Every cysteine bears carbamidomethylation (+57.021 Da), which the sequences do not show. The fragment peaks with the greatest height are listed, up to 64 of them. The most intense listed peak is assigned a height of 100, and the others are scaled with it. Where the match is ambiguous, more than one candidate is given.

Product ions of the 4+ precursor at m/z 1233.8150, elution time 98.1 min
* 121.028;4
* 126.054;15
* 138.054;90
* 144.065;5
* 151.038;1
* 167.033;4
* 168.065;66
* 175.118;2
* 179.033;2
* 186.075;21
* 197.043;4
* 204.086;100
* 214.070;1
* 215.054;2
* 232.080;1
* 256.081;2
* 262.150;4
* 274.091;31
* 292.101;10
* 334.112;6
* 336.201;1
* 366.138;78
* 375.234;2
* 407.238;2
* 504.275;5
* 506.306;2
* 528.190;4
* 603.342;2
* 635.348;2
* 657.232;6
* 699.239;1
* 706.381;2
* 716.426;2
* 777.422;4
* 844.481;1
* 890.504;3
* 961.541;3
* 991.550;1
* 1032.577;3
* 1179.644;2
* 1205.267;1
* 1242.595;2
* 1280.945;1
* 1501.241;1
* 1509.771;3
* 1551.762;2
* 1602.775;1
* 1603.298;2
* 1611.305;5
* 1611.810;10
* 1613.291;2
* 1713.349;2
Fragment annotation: 175.118 y1+ +R | 262.150 y2+ +S | 375.234 y3+ +I | 504.275 y4+ +E | 603.342 y5+ +V | 716.426 y6+ +L | 844.481 y7+ +Q | 991.550 y8+ +F | 336.201 b3+ +VVH | 407.238 b4+ +A | 506.306 b5+ +V | 635.348 b6+ +E | 706.381 b7+ +A | 777.422 b8+ +A | 890.504 b9+ +L | 961.541 b10+ +A | 1032.577 b11+ +A | 1179.644 b12+ +F | 138.054 HexNAc fragment | 144.065 HexNAc fragment | 168.065 HexNAc-2H2O | 186.075 HexNAc-H2O | 204.086 HexNAc | 274.091 NeuAc-H2O | 292.101 NeuAc | 366.138 HexHexNAc | 528.190 Hex2HexNAc | 657.232 HexHexNAcNeuAc | 1509.771 Y0++ | 1611.305 Y1++ | 1611.810 Y1++ isotope
Shortlist:
* VVHAVEAALAAFNAQNN(+1913.68)GSYFQLVEISR, 0.90
Elemental formula: C208H327N43O94 | Calculated monoisotopic mass: 4931.2129 Da | Error: +3.6 ppm | Share of listed intensity explained: 89% | Bonds covered: 18 of 27 | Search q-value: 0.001 | Source protein: Alpha-2-HS-glycoprotein (AHSG, A0A5F5Q0V8) | Position in protein: 159-186 | Observed mass: 4931.231 Da | Residues whose order the peaks leave open: V1-H3, N13-Y20

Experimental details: Sample species: Equus caballus. Conditions of this sample: material: pregnant mare serum gonadotropin product; product: company D. Peptides were produced with trypsin as the protease. Acquisition was done on Q Exactive.